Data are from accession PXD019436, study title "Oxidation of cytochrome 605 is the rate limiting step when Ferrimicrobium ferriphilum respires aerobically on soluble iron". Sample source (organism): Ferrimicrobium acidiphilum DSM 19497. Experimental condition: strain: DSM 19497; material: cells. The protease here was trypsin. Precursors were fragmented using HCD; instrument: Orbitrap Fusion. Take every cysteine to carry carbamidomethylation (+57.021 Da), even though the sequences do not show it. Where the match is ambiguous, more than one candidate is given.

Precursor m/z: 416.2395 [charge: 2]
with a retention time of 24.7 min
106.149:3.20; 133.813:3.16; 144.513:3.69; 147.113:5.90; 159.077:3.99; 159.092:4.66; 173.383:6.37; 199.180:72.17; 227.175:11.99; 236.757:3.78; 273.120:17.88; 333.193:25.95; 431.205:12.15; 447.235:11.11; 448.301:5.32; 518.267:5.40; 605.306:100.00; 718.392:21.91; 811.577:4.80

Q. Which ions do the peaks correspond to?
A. 147.113 = y_1 | 159.077 = int. SA | 159.092 = Imm-W | 199.180 = a_2 | 227.175 = b_2 | 273.120 = int. SAN | 333.193 = y_2 | 447.235 = y_3 | 518.267 = y_4 | 605.306 = y_5 | 718.392 = y_6

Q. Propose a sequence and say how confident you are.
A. LISANWK
Estimated probability: 0.99

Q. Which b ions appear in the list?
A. b2.

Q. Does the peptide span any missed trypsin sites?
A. Missed cleavages: none.

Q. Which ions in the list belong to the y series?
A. y1, y2, y3, y4, y5 and y6.